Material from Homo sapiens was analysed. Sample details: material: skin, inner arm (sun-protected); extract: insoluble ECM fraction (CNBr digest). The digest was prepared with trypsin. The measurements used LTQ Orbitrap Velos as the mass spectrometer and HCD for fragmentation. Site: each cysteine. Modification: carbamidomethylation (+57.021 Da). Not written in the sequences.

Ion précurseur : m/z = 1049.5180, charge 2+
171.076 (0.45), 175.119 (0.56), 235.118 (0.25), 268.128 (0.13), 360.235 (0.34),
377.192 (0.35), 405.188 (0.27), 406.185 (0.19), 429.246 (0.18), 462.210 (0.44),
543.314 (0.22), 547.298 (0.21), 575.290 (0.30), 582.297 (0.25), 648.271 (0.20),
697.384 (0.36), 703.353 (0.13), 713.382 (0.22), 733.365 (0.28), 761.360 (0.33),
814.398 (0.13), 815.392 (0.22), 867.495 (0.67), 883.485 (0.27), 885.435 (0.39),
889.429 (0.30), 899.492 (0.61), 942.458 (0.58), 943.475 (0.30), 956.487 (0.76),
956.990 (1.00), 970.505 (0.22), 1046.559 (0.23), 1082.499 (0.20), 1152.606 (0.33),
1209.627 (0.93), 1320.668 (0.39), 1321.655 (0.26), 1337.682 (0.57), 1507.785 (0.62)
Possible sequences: {"GEP[Oxidation]GPHGIQGPIGPP[Oxidation]GEEGKR": 0.65}
Neutral mass: 2097.021 Da
Annotated peaks: 171.076 int P[Oxidation]G | 175.119 y1 | 235.118 int PH | 268.128 int P[Oxidation]GP | 360.235 y3 | 405.188 int P[Oxidation]GPH | 462.210 int P[Oxidation]GPHG | 575.290 int P[Oxidation]GPHGI | 648.271 b7 | 703.353 b15-H2O++ | 733.365 a8 | 761.360 b8 | 814.398 y16-NH3++ | 885.435 y8 | 889.429 b9 | 942.458 y9 | 943.475 y9 iso1 | 956.487 y19++ | 956.990 y19++ iso1 | 1152.606 y11 | 1209.627 y12 | 1320.668 y13-NH3 | 1321.655 y13-NH3 iso1 | 1337.682 y13 | 1507.785 y15